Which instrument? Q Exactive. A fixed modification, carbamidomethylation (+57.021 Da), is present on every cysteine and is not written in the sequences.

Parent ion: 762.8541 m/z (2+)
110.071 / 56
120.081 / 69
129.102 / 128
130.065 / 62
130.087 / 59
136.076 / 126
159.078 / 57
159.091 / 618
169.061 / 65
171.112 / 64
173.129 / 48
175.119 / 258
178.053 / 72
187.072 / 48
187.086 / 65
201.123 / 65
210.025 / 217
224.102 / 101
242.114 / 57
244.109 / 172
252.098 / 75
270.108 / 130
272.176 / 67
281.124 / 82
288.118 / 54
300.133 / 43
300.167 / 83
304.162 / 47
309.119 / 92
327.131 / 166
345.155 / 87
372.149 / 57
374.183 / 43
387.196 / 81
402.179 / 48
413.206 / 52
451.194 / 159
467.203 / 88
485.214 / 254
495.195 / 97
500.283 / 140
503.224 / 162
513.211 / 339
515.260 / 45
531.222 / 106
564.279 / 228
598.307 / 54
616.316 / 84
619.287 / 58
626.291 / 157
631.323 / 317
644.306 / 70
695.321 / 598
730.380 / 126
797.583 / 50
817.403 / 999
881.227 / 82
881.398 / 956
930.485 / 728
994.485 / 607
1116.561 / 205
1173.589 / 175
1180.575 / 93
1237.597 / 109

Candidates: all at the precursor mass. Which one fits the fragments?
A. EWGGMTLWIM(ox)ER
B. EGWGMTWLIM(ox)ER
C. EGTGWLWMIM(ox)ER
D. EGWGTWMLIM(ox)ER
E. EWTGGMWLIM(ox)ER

Option C, EGTGWLWMIM(ox)ER. Matched b and y fragment ions: 4 for A, 5 for B, 14 for C, 7 for D and 6 for E.

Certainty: 0.99
Fragment assignments: y6-CH4SO (817.403), y6 (881.398), y7-CH4SO (930.485), imm. W (159.091), y7 (994.485), y5 (695.321), b5-H2O (513.211), y5-CH4SO (631.323), y1 (175.119), y4 (564.279), y8-CH4SO (1116.561), y9-CH4SO (1173.589), int GW (244.109), b4-H2O (327.131), a5 (503.224), y3 (451.194), b6-H2O (626.291), y4-CH4SO (500.283), b3-H2O (270.108), y9 (1237.597), b5 (531.222), y8 (1180.575), int TGW (345.155), a6 (616.316), int WL (300.167), y3-CH4SO (387.196), b6 (644.306), int WL-CO (272.176), b2-H2O (169.061), y9^2 (619.287), a2 (159.078), b3 (288.118), b2 (187.072), int GTGW (402.179), y2 (304.162)